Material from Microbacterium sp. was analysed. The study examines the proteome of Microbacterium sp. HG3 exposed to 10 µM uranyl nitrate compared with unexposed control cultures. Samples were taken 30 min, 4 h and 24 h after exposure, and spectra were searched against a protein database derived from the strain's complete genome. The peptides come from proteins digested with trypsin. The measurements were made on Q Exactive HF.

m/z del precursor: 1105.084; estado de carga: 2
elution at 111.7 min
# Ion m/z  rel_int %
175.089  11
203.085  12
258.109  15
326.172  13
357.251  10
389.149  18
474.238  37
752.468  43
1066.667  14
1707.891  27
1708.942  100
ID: MAEGIPVEGMESLLPAVAGPLK
Est. probability: 60%
Annotation:
- 357.25: y3
- 752.47: y8
- 203.09: b2
- 389.15: b4
- 175.09: a2
- 258.11: int. AEG
- 326.17: int. PVE